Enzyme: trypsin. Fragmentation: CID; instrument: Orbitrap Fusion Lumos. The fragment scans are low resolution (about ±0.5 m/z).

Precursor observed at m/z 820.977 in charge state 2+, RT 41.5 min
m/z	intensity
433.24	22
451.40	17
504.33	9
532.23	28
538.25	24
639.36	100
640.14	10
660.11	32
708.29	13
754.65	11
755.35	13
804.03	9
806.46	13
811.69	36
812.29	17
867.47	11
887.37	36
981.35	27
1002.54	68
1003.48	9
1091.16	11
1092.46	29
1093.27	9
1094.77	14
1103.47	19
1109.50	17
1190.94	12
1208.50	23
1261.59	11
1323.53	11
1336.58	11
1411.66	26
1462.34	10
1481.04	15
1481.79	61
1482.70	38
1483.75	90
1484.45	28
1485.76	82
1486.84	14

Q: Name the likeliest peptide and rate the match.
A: [TMTpro]-GAVQGGLDTSK[TMTpro]
Estimated probability: 99%

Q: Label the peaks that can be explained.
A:
- b2 or y1-H2O, 433.24
- y1, 451.40
- a3, 504.33
- b3, 532.23
- y2, 538.25
- y3, 639.36
- b4, 660.11
- prec-H2O++, 811.69
- y5, 867.47
- b7, 887.37
- y7, 981.35
- b8, 1002.54
- b8 isotope, 1003.48
- y8-NH3, 1092.46
- y8-NH3 isotope, 1093.27
- b9, 1103.47
- y8, 1109.50
- y9, 1208.50
- y10-H2O, 1261.59

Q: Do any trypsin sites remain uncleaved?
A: Missed sites: 0.

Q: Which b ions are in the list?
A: b3, b4, b7, b8 and b9.